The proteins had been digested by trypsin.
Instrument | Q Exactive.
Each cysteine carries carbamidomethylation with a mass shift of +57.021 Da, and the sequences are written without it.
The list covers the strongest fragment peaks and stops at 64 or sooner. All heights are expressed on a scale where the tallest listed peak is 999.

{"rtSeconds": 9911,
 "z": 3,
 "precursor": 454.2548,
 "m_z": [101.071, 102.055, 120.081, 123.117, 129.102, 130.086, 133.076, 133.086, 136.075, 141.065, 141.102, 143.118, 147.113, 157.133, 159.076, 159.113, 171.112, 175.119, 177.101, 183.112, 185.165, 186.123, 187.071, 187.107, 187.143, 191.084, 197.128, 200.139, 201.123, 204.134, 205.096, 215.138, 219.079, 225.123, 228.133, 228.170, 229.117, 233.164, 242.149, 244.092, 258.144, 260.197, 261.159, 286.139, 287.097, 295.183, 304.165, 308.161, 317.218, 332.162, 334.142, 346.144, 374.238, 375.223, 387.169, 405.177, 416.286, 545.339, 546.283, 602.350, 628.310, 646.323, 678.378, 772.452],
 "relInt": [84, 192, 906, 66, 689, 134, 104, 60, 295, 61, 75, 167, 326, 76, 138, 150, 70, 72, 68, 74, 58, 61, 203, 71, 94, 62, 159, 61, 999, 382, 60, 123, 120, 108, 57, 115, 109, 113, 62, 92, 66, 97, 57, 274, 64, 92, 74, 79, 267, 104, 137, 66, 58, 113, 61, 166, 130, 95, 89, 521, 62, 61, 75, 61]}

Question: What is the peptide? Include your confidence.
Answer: SVM[+15.9949]ALAGIGEVLGK, probability 0.99

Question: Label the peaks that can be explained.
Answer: imm. E = 102.055, y1-H2O+ = 129.102, y1-NH3+ = 130.086, y1+ = 147.113, y3++ = 159.113, y2-H2O+ = 186.123, b2+ = 187.107, y2+ = 204.134, internal GIG = 228.133, internal LAG = 242.149, internal GEV = 286.139, y3+ = 317.218, internal M[+15.9949]AL = 332.162, b3+ = 334.142, b4-H2O+ = 387.169, b4+ = 405.177, y4+ = 416.286, y6+ = 602.350, b7-H2O+ = 628.310, b7+ = 646.323, y8+ = 772.452